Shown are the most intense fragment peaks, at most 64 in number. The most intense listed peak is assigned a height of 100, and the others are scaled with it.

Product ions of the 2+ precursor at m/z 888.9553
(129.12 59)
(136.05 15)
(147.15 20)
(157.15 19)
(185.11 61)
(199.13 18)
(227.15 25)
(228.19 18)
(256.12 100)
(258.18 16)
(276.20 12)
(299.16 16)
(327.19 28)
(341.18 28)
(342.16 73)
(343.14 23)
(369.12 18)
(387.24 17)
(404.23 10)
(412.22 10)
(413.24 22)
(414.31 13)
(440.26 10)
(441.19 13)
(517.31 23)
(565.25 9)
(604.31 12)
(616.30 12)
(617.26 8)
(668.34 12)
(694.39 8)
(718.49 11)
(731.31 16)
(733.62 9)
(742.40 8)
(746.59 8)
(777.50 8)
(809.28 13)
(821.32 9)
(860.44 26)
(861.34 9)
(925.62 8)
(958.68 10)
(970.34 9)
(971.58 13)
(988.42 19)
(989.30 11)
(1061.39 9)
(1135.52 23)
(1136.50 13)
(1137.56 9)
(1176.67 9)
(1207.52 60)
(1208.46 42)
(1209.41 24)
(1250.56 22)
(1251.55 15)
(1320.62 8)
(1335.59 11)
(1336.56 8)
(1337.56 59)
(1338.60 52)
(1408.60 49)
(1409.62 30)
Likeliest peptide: LAALASDFQEDVLQEK (firm)
Modified residues: none; Molecular formula: C78H125N19O28; Calculated monoisotopic mass: 1775.8941 Da; Precursor mass error: +1.1 ppm; Matched intensity: 56%; Backbone bonds with an ion: 14 of 15; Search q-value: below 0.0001; Source protein: Nuclear pore complex protein Nup133 (XELAEV_18018579mg, A0A974DD84); Taxon: Xenopus laevis; Precursor neutral mass: 1775.896 Da; Order taken from the database: L1-A2
Peak labels: [(129.12, "y1-H2O"), (147.15, "y1"), (157.15, "a2"), (185.11, "b2"), (256.12, "b3"), (258.18, "y2-H2O"), (276.20, "y2"), (341.18, "a4"), (369.12, "b4"), (387.24, "y3-NH3"), (404.23, "y3"), (412.22, "a5"), (440.26, "b5"), (517.31, "y4"), (616.30, "y5"), (731.31, "y6"), (860.44, "y7"), (861.34, "y7 M+1"), (988.42, "y8"), (989.30, "y8 M+1"), (1135.52, "y9"), (1136.50, "y9 M+1"), (1250.56, "y10"), (1251.55, "y10 M+1"), (1337.56, "y11"), (1338.60, "y11 M+1"), (1408.60, "y12"), (1409.62, "y12 M+1")]

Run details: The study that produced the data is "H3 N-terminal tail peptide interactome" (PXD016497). Taxon: Xenopus laevis. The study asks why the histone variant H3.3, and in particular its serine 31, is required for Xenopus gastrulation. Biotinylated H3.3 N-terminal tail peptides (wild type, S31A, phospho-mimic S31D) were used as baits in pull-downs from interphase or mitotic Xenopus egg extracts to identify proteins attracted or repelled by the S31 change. Digestion: trypsin. Mass spectrometer: Orbitrap Fusion. Fragmentation method: HCD. Low-resolution MS/MS; allow 0.5 m/z on fragment masses.